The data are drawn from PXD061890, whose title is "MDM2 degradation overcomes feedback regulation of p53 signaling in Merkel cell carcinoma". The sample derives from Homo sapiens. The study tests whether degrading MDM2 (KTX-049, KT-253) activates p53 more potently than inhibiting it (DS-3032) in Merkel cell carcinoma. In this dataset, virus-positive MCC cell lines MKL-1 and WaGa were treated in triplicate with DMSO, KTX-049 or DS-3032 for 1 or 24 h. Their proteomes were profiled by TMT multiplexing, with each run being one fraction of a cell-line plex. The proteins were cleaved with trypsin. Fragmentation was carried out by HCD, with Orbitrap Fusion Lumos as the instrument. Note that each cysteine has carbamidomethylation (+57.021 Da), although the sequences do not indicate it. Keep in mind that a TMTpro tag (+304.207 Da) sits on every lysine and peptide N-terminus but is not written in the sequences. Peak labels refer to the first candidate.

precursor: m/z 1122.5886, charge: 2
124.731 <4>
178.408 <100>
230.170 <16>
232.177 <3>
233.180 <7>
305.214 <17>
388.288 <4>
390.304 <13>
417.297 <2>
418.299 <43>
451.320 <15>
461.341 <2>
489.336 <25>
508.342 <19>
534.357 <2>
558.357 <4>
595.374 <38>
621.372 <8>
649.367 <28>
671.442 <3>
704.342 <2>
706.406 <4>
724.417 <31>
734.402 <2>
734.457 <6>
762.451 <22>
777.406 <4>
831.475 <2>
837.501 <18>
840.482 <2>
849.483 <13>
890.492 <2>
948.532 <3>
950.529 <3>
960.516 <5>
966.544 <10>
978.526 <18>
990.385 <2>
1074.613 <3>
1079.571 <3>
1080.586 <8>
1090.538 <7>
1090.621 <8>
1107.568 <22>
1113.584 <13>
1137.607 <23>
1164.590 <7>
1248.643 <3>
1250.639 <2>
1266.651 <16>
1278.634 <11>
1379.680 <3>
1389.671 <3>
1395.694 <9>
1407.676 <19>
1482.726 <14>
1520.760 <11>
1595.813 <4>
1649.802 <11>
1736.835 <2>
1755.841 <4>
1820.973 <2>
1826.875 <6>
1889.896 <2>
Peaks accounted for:
451.32,y1 +K
508.34,y2 +G
595.37,y3 +S
724.42,y4 +E
837.50,y5 +I
966.54,y6 +E
1080.59,y7 +N
1137.61,y8 +G
1266.65,y9 +E
1395.69,y10 +E
1482.73,y11 +S
1595.81,y12 +L
1755.84,y13 +C
1826.88,y14 +A
418.30,b1 +L
489.34,b2 +A
649.37,b3 +C
762.45,b4 +L
849.48,b5 +S
978.53,b6 +E
1107.57,b7 +E
1164.59,b8 +G
1278.63,b9 +N
1407.68,b10 +E
1520.76,b11 +I
1649.80,b12 +E
1736.84,b13 +S
706.41,y4-H2O
948.53,y6-H2O
1248.64,y9-H2O
831.48,b5-H2O
960.52,b6-H2O
1389.67,b10-H2O
390.30,a1
461.34,a2
621.37,a3
734.46,a4
950.53,a6
1079.57,a7
1250.64,a9
1379.68,a10
1113.58,prec-H2O++
305.21,whole tag
Candidate: LACLSEEGNEIESGK [almost certain]
Modified residues: only the fixed ones
Formula: C82[13C]14H160N20[15N]4O34S
Theoretical neutral mass: 2243.1601 Da
Precursor error: +1.2 ppm
Explained intensity: 75%
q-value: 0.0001
Species: Homo sapiens
Neutral mass: 2243.163 Da
Order not shown by the fragments: none